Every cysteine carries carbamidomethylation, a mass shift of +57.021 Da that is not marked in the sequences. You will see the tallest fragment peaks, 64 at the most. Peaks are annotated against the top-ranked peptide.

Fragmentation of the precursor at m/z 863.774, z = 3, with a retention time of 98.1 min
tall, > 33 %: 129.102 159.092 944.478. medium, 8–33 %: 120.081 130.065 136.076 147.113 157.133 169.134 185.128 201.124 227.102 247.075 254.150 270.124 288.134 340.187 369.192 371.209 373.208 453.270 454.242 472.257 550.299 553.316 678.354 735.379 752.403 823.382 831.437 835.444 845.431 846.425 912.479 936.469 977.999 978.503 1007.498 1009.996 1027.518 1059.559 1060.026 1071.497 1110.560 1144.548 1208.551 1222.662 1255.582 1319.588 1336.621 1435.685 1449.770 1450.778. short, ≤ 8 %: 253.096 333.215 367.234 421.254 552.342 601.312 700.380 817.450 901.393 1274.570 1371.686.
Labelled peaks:
imm F	120.081
y1-H2O	129.102
y1	147.113
a2	157.133
imm W	159.092
b2	185.128
y3	333.215
PEL internal	340.187
b3	371.209
PELL internal	453.270
b4-H2O	454.242
b4	472.257
PELLV internal	552.342
b5-H2O	553.316
y14 2+	831.437
y7	901.393
y16-CH4SO 2+	912.479
y16 2+	944.478
y17-CH4SO 2+	977.999
y17-CH4SO 2+ isotope	978.503
y9-CH4SO	1007.498
y17 2+	1009.996
y9	1071.497
y10	1208.551
y11-NH3	1319.588
y11	1336.621
y12-CH4SO	1371.686
y12	1435.685
Peptide call: LAWTVMPELLVQHGINCM(ox)FSVK, 0.99
Chemical formula: C117H185N29O31S3; Theoretical neutral mass: 2588.2953 Da; Share of listed intensity explained: 55%; Bonds covered: 13 of 21; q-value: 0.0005; Source protein: Cobalamin binding protein (Ferpe_1994, H9UEU9); Precursor neutral mass: 2588.300 Da; Order not shown by the fragments: L1-A2, P7-E8, G14-I15, N16-F19, S20-V21

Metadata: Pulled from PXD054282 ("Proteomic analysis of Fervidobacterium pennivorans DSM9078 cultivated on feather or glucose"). Sample origin: Fervidobacterium pennivorans DSM 9078. Conditions of this sample: strain: DSM 9078; genome: CP003260. Peptides were produced with trypsin as the protease. What were the spectra measured on? Orbitrap Exploris 480.